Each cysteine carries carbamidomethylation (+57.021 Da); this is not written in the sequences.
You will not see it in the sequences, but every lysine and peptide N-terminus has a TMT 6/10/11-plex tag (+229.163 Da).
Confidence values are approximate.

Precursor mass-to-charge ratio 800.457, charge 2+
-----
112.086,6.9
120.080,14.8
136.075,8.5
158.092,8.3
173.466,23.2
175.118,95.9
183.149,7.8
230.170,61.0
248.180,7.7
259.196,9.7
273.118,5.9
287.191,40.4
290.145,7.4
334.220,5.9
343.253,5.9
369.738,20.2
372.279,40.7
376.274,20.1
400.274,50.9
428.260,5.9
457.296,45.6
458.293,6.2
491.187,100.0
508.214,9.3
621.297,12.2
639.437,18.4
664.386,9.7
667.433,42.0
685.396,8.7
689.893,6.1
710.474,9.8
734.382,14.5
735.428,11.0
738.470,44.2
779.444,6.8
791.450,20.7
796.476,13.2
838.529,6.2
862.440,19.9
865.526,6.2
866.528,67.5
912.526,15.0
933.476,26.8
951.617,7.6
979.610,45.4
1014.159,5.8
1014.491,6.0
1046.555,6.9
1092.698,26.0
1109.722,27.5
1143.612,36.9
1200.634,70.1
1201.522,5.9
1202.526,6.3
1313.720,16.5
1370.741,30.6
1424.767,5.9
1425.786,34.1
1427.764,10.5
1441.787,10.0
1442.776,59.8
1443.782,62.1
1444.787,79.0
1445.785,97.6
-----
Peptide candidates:
1. GLGPLAQLIW[Dioxidation]DR: 90%
Modified residues: dioxidation on W10 | Molecular formula: C70[13C]4H119N18[15N]O20 | Monoisotopic mass: 1598.8983 Da | Cleavages seen: 11 of 11 | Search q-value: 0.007 | Source protein: Citrate synthase (CTHT_0010810, G0S0Q0) | Position in protein: 438-449 | Organism: Chaetomium thermophilum | Neutral mass: 1598.899 Da | Order not fixed by the main ion series: none
Peak identities:
- 175.118: y1
- 290.145: y2
- 508.214: y3
- 621.297: y4
- 734.382: y5
- 862.440: y6
- 933.476: y7
- 1046.555: y8
- 1143.612: y9
- 1200.634: y10
- 1313.720: y11
- 287.191: b1
- 400.274: b2
- 457.296: b3
- 667.433: b5
- 738.470: b6
- 866.528: b7
- 979.610: b8
- 1092.698: b9
- 1425.786: b11
- 158.092: y1-NH3
- 273.118: y2-NH3
- 491.187: y3-NH3
- 259.196: a1
- 372.279: a2
- 639.437: a5
- 710.474: a6
- 838.529: a7
- 951.617: a8
- 791.450: precursor-H2O++
- 112.086: imm(R-NH3)
- 230.170: cleaved tag

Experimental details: The sample derives from Thermochaetoides thermophila. Recorded for this sample: strain: CGMCC 3.17990; material: mycelium; medium: CCM medium; time: 3 days growth; temperature: 30, 50 and 55 °C mixed in one TMT set; fraction: 11. For digestion, trypsin was used. Data were collected with HCD fragmentation on Q Exactive Plus.